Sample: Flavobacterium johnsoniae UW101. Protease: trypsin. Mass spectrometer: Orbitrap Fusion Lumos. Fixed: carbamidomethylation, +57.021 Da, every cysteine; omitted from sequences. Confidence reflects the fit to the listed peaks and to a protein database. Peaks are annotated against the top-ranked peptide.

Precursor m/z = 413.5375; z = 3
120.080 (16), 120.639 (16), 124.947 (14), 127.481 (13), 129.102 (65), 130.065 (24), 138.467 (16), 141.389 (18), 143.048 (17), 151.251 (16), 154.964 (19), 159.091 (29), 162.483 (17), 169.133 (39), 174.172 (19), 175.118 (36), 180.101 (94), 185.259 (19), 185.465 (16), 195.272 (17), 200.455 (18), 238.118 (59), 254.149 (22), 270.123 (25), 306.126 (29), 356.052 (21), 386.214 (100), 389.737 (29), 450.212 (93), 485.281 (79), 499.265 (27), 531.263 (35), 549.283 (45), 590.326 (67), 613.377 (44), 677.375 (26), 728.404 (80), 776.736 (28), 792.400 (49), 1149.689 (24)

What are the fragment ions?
{"y4-CH4SO+": 386.214, "y4+": 450.212, "y7-CH4SO+": 728.404, "y5-CH4SO+": 485.281, "y7+": 792.400, "y5+": 549.283, "y6-CH4SO+": 613.377, "y1+": 175.118, "W immonium": 159.091, "y6+": 677.375}

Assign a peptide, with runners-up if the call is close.
  IM[Oxidation]WDKVGM[Oxidation]AR, probability 99%

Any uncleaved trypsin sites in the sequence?
missed=1; after K5.

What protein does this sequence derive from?
succinate dehydrogenase (Fjoh_0676, A5FM52), residues 537 to 546.

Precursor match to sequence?
-3.3 ppm, based on a calculated m/z of 413.5389.

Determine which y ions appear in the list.
y1, y4, y5, y6 and y7.